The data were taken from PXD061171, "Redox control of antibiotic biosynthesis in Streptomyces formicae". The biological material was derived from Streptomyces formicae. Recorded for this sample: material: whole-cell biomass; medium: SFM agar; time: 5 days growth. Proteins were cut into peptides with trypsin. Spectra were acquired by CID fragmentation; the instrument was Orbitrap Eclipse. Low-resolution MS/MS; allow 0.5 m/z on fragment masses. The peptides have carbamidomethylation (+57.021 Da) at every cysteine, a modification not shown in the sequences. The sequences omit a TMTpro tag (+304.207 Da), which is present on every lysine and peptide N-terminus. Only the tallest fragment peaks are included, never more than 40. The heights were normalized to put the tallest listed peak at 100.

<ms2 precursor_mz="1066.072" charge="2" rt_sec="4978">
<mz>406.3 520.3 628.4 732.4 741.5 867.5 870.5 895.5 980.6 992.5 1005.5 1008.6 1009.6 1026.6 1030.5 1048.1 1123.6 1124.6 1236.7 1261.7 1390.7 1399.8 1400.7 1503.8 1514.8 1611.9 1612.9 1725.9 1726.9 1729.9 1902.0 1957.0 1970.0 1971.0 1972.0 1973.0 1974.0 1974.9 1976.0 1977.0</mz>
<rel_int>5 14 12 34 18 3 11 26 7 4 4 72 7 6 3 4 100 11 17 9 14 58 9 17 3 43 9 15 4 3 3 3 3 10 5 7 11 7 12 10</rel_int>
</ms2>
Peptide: TNPDYLPGVELPENLR, probability 0.99
Modifications: only the fixed ones
Formula: C89[13C]7H152N22[15N]2O30
Calculated mass: 2130.1282 Da
Cleavages seen: 12 of 15
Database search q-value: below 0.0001
Species: Streptomyces formicae
Measured neutral mass: 2130.129 Da
Order not fixed by the main ion series: G8-V9, P12-E13, N14-L15
Explained peaks: 406.3 b1+ | 520.3 b2+ | 628.4 y5+ | 732.4 b4+ | 741.5 y6+ | 867.5 a5+ | 870.5 y7+ | 895.5 b5+ | 980.6 a6+ | 1008.6 b6+ | 1026.6 y9+ | 1123.6 y10+ | 1124.6 y10+ iso1 | 1236.7 y11+ | 1261.7 b9+ | 1390.7 b10+ | 1399.8 y12+ | 1400.7 y12+ iso1 | 1503.8 b11+ | 1514.8 y13+ | 1611.9 y14+ | 1612.9 y14+ iso1 | 1725.9 y15+ | 1726.9 y15+ iso1 | 1729.9 b13+ | 1957.0 b15+